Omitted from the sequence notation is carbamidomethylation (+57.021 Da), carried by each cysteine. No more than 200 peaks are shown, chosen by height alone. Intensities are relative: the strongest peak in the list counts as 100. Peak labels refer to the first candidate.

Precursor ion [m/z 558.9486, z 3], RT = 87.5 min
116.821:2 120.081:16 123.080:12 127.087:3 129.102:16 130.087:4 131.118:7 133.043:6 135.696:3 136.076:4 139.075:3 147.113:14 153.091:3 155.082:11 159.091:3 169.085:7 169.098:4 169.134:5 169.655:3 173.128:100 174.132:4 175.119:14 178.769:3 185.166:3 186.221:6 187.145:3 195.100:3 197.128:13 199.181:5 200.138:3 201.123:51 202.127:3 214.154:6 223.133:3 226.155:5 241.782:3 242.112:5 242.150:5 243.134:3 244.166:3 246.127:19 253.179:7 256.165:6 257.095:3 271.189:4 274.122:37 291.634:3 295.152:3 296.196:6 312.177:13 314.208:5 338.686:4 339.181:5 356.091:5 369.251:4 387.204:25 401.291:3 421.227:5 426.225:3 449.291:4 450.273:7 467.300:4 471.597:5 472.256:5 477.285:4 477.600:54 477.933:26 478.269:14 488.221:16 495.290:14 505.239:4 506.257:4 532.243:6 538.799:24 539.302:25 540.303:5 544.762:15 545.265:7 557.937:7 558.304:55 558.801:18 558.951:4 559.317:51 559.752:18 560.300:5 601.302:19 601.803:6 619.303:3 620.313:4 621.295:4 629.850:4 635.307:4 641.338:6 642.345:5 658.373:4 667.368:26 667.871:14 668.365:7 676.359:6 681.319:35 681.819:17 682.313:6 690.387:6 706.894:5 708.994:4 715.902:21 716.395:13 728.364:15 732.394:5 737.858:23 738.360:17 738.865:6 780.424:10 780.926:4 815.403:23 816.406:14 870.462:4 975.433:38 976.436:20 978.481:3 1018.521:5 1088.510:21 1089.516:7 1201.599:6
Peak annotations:
| m/z | ion |
|---|---|
| 133.043 | imm(C(cam)) |
| 173.128 | a2 |
| 174.132 | a2 13C |
| 175.119 | y1 |
| 201.123 | b2 |
| 202.127 | b2 13C |
| 295.152 | y2-NH3 |
| 296.196 | b3-H2O |
| 312.177 | y2 |
| 314.208 | b3 |
| 387.204 | internal LLC |
| 488.221 | y8++ |
| 544.762 | y9++ |
| 545.265 | y9++ 13C |
| 558.951 | precursor+++ |
| 601.302 | y10++ |
| 601.803 | y10++ 13C |
| 641.338 | y5 |
| 681.319 | y11++ |
| 681.819 | y11++ 13C |
| 728.364 | y6 |
| 737.858 | y12++ |
| 738.360 | y12++ 13C |
| 738.865 | y12++ 13C2 |
| 815.403 | y7 |
| 816.406 | y7 13C |
| 975.433 | y8 |
| 976.436 | y8 13C |
| 1088.510 | y9 |
| 1089.516 | y9 13C |
| 1201.599 | y10 |
Putative peptide: SLLCLLCSSSLEHR
Probability correct: 99%
Mods: only the fixed ones; Matched intensity: 40%; Backbone bonds with an ion: 10 of 13; Source protein: Tripartite motif-containing protein 49D (TRIM49D1, C9J1S8); Taxon: Homo sapiens; Measured neutral mass: 1673.824 Da; Residues whose order the peaks leave open: S1-L2, S10-E12

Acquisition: In terms of species, the sample is from Homo sapiens. The sample: strain: U2OS; treatment: hydroxyurea; time: 24 h; extract: His10-SUMO-2 conjugate purification (denaturing). Proteins were cut into peptides with trypsin. The peptide ions were fragmented by HCD.